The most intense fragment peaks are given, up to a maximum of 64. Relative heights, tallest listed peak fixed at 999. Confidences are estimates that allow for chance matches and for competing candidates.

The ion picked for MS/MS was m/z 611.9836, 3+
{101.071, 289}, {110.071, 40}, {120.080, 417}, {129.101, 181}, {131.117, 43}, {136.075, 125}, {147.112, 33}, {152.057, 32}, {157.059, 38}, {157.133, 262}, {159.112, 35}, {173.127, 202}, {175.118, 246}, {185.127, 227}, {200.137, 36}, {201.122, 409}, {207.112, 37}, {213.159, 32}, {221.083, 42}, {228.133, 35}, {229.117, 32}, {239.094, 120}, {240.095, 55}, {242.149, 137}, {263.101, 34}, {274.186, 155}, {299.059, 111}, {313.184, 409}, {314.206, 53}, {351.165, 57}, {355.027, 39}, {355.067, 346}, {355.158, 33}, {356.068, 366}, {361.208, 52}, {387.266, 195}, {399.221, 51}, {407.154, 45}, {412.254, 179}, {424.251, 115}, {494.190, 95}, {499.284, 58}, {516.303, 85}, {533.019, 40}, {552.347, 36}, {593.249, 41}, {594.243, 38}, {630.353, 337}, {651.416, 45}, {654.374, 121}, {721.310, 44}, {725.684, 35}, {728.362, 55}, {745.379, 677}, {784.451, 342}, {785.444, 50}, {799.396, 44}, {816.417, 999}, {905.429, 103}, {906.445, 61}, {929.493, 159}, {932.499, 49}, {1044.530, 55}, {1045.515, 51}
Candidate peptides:
#1 ALQVSSGFDIADNEIVR, firm, 99%
Formula: C79H128N22O28; Explained intensity: 62%; Backbone bonds with an ion: 12 of 16; From protein: UPF0178 protein VC_0881 (VC_0881, Q9KTM1); Residues: 47-63; Order taken from the database: A1-L2, S6-F8, N13-E14
Fragment matches: imm(Q) at 101.07 | imm(F) at 120.08 | a2 at 157.13 | y1 at 175.12 | b2 at 185.13 | int(QV-CO) at 200.14 | int(DI-CO) at 201.12 | int(IV) at 213.16 | int(QV) at 228.13 | int(DI) at 229.12 | int(LQ) at 242.15 | int(FD) at 263.10 | y2 at 274.19 | b3 at 313.18 | y3 at 387.27 | int(SGFD) at 407.15 | b4 at 412.25 | b5 at 499.28 | y5 at 630.35 | y6 at 745.38 | y7-NH3 at 799.40 | y7 at 816.42 | b9 at 905.43 | y8 at 929.49 | y9 at 1044.53

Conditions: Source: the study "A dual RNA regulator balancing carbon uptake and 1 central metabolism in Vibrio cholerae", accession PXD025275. In terms of species, the sample is from Vibrio cholerae O1 biovar El Tor str. N16961. Sample conditions: material: cell lysate immunoprecipitate; genotype: wild type with SPA-tagged vcdP over-expression plasmid; treatment: anti-FLAG pull-down; medium: LB; time: mid-log phase. The protease here was trypsin. Instrument = Q Exactive Plus; fragmentation = HCD.